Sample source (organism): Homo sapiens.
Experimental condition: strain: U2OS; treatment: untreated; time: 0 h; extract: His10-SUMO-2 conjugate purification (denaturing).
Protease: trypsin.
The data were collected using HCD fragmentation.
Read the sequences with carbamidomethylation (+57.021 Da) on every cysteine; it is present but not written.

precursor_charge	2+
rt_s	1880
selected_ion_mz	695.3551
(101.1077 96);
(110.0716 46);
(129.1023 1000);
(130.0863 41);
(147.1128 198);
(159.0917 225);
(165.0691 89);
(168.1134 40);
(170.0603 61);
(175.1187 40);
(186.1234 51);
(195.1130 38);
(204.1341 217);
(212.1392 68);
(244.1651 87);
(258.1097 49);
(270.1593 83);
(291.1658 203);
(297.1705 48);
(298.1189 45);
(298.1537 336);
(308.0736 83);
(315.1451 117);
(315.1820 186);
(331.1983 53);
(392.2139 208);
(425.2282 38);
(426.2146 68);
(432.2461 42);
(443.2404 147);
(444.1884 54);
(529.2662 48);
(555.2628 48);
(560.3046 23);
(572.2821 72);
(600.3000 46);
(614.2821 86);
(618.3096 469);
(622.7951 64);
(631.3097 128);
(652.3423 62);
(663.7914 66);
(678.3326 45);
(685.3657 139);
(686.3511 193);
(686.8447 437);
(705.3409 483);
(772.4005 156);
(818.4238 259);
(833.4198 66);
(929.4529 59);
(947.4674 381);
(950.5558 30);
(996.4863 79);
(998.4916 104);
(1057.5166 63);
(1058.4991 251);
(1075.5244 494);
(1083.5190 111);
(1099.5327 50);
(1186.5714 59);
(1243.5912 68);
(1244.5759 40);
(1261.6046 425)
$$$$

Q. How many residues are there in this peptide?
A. It contains 12 residues.

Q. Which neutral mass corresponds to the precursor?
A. From (m/z − 1.00728) × 2 we get 1388.696 Da.

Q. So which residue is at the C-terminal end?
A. K, that is, lysine.

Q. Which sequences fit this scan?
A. {"KWQELSPETSGK": "confident"}

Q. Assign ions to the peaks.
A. a1 = 101.1077, y1-H2O = 129.1023, y1-NH3 = 130.0863, y1 = 147.1128, immonium W = 159.0917, y2-H2O = 186.1234, y2 = 204.1341, int. QE = 258.1097, y3 = 291.1658, b2-H2O = 297.1705, b2-NH3 = 298.1537, int. WQ = 315.1451, b2 = 315.1820, y4 = 392.2139, b3-H2O = 425.2282, b3-NH3 = 426.2146, b3 = 443.2404, int. WQE = 444.1884, y10-H2O^2+ = 529.2662, b4 = 572.2821, y6-H2O = 600.3000, y6 = 618.3096, y11-NH3^2+ = 622.7951, y11^2+ = 631.3097, b5 = 685.3657, precursor-H2O^2+ = 686.3511, precursor-NH3^2+ = 686.8447, y7 = 705.3409, b6 = 772.4005, y8 = 818.4238, y9-H2O = 929.4529, y9 = 947.4674, b8 = 998.4916, y10-H2O = 1057.5166, y10-NH3 = 1058.4991, y10 = 1075.5244, b9 = 1099.5327, b10 = 1186.5714, b11 = 1243.5912, y11-NH3 = 1244.5759, y11 = 1261.6046

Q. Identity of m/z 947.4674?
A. Ion y9 is the peak at m/z 947.4674: the last 9 residues (ELSPETSGK), charge 1+.

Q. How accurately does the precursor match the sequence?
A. Error +1.5 ppm vs. calculated m/z 695.3541.